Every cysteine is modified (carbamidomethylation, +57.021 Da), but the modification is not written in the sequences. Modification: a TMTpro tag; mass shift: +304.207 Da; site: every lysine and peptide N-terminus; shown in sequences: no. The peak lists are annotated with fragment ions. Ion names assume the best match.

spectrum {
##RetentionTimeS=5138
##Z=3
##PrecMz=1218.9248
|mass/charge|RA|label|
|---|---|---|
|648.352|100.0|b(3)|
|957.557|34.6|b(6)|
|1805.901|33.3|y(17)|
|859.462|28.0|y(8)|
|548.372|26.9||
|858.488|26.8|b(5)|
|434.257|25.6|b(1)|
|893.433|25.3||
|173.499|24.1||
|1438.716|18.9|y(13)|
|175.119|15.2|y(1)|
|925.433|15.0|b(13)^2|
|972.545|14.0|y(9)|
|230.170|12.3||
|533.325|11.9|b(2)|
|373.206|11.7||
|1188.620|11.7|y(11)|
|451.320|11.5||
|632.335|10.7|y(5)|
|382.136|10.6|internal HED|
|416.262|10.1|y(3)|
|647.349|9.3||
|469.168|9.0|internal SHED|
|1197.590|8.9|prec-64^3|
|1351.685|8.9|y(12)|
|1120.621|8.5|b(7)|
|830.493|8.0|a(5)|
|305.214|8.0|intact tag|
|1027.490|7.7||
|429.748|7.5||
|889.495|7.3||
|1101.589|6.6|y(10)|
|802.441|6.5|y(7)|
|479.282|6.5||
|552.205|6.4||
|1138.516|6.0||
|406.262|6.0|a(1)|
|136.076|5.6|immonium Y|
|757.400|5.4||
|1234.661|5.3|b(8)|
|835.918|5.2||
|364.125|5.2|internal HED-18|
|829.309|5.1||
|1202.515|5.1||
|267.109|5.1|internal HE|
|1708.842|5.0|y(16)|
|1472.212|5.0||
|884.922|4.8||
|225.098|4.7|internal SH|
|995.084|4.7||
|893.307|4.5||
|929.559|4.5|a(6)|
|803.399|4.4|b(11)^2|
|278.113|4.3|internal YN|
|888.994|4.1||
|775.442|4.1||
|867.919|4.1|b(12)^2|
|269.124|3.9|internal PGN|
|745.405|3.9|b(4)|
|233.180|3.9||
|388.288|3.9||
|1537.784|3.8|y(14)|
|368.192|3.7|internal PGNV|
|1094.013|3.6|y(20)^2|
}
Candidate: EVDPLVYNM(+15.99)SHEDPGNVSYSEIGGLSEQIR
P(correct): 0.99
PTMs: oxidation on M9
Formula: C151[13C]7H245N39[15N]2O56S
Bonds covered: 24 of 29
Protein match: 26S proteasome regulatory subunit 10B (Psmc6, A6KDZ6)
Protein's organism: Rattus norvegicus
Residues whose order the peaks leave open: M9-S10, G15-N16, G24-L25, S26-E27, Q28-I29

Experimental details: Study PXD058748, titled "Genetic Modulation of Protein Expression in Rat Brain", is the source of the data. Derived from Rattus norvegicus. Sample details: material: whole brain. Digestion was done with trypsin. Recorded with HCD fragmentation (instrument: Orbitrap Fusion).